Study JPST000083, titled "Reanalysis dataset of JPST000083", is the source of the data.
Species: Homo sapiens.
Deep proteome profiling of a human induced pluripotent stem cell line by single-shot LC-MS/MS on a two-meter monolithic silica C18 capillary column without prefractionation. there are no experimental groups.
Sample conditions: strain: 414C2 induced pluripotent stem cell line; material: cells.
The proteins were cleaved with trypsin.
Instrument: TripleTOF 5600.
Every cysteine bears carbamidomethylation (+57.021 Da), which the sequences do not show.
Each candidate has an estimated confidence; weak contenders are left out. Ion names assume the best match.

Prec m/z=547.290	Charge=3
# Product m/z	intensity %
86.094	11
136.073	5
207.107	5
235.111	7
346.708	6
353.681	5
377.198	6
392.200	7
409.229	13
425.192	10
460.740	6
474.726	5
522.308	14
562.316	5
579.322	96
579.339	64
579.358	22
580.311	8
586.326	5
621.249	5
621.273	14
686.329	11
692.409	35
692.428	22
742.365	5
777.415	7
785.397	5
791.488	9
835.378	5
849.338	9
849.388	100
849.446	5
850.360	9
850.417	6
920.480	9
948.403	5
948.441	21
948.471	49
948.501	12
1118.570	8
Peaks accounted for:
522.308  y4
579.322  y5 +G
692.409  y6 +L
346.708  y6(2+)
791.488  y7 +V
377.198  b3 +YGR
621.273  b5 +ED
849.388  b7 +LD
425.192  b7(2+)
948.441  b8 +V
474.726  b8(2+)
392.200  y3-NH3
86.094  immonium L/I
First choice: YGREDLDVLGLSFR [0.90]
Cleavages seen: 6 of 13; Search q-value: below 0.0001; Neutral mass: 1638.848 Da; Order taken from the database: Y1-R3, E4-D5, L6-D7, L11-R14